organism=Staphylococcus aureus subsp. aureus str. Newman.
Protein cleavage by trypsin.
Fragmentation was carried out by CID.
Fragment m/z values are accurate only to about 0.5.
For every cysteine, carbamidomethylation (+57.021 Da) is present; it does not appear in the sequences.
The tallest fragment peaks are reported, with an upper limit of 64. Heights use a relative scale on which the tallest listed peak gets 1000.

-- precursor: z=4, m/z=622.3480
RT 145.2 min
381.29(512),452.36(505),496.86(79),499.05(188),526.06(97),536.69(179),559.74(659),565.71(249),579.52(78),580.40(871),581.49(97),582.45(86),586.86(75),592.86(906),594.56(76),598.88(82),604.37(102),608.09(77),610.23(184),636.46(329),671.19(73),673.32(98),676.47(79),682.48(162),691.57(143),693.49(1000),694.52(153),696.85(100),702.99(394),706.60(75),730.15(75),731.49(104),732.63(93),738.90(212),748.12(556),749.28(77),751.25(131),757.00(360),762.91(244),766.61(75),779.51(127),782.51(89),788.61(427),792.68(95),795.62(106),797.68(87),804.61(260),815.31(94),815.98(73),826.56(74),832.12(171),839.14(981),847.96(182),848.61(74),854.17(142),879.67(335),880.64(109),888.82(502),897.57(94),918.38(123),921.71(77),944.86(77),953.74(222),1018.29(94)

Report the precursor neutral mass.
It comes to 2485.363 Da, via (m/z − 1.00728) × 4.

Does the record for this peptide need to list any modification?
Yes. Reportable: a heavy SILAC label on R24.

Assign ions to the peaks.
| m/z | ion |
|---|---|
| 381.29 | y3 |
| 452.36 | y4 |
| 496.86 | y9^2 |
| 580.40 | y5 |
| 581.49 | y5 isotope |
| 676.47 | y6-NH3 |
| 682.48 | b14-H2O^2 |
| 691.57 | b14^2 |
| 693.49 | y6 |
| 694.52 | y6 isotope |
| 738.90 | b15-H2O^2 |
| 748.12 | b15^2 |
| 779.51 | b8 |
| 792.68 | y7 |
| 795.62 | b16-H2O^2 |
| 804.61 | b16^2 |
| 839.14 | b17-H2O^2 |
| 847.96 | b17^2 |
| 879.67 | y8 |
| 880.64 | y8 isotope |
| 897.57 | b18^2 |
| 1018.29 | b20^2 |

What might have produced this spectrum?
TVGSLPSHDGLVSMLLSVLQAPVR(+10.01)
How sure: 99%

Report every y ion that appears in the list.
y3, y4, y5, y6, y7, y8 and y9.

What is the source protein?
Large ribosomal subunit protein uL10 (rplJ, A6QEJ1), residues 125 to 148.

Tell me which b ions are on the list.
b8, b14, b15, b16, b17, b18 and b20.